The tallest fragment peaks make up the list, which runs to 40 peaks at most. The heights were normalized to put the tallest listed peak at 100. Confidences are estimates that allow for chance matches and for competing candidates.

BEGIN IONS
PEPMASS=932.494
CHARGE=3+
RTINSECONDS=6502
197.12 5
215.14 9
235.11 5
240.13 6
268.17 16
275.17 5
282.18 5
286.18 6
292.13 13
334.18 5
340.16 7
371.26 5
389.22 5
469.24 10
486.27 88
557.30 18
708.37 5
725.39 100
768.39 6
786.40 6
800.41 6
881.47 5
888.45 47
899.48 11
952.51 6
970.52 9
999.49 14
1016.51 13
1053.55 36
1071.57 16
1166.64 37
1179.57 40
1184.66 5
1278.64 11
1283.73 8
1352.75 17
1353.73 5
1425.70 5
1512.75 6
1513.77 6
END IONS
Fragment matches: 215.14 (b2) | 235.11 (int SF) | 240.13 (int PAA) | 268.17 (b3-H2O) | 275.17 (y2) | 286.18 (b3) | 292.13 (int YQ) | 334.18 (int VSF) | 340.16 (int PNQ) | 389.22 (y3) | 469.24 (y4-NH3) | 486.27 (y4) | 557.30 (y5) | 708.37 (y7-NH3) | 725.39 (y7) | 800.41 (b8) | 881.47 (b9-H2O) | 888.45 (y8) | 899.48 (b9) | 952.51 (b10-H2O) | 970.52 (b10) | 999.49 (y9-NH3) | 1016.51 (y9) | 1053.55 (b11-H2O) | 1071.57 (b11) | 1166.64 (b12-H2O) | 1179.57 (y10) | 1184.66 (b12) | 1278.64 (y11) | 1283.73 (b13) | 1352.75 (b14-H2O) | 1353.73 (b14-NH3) | 1425.70 (y12) | 1512.75 (y13)
Likeliest peptide: ITAITNDAVATLVSFVYQYPAAPNQK
ID confidence: 99%
Next best: none
Modified residues: none
Elemental formula: C128H199N31O39
Monoisotopic mass: 2794.4541 Da
Bond coverage: 18 of 25
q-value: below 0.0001
From protein: Phosphotransferase (SMACR_07059, A0A8S8ZCA9)
Observed mass: 2794.460 Da
Residues the ladder does not order: I1-T2, I4-A8, P20-A21, Q25-K26

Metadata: Sampled organism(s): Sordaria macrospora. Experimental condition: strain: R19027 (wild type); genotype: wild type; genome: PRJNA391581; material: mycelium; time: 7 days; medium: BMM liquid medium; method: trypsin digestion, pH 8. Proteins were proteolysed with trypsin.